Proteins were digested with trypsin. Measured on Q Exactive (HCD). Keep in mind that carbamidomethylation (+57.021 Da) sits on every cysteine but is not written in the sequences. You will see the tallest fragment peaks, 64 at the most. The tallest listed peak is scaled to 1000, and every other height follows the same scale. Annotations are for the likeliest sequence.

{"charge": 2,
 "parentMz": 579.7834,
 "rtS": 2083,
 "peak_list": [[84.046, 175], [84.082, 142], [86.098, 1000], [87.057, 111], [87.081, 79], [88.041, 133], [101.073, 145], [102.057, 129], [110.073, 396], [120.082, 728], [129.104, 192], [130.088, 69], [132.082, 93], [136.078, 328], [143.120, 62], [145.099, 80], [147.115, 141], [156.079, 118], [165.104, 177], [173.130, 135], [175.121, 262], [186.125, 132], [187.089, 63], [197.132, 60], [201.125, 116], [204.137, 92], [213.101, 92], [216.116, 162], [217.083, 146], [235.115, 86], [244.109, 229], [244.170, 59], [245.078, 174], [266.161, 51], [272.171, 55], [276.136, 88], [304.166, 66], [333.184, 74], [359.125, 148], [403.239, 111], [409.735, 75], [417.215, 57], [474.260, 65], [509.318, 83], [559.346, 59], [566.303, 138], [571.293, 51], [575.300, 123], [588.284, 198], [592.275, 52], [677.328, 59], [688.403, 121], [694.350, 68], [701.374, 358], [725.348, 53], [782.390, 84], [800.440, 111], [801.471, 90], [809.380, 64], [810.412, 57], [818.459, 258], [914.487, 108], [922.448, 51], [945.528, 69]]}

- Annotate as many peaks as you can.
  84.046 -> imm(E-H2O); 86.098 -> imm(L/I); 87.057 -> imm(N); 88.041 -> a1; 102.057 -> imm(E); 136.078 -> imm(Y); 175.121 -> y1; 217.083 -> a2; 245.078 -> b2; 359.125 -> b3; 588.284 -> y4; 701.374 -> y5; 800.440 -> y6; 914.487 -> y7

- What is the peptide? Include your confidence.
  DENVLSYYR (very high)

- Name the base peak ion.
  m/z 86.098, ion imm(L/I), the immonium ion of leucine or isoleucine.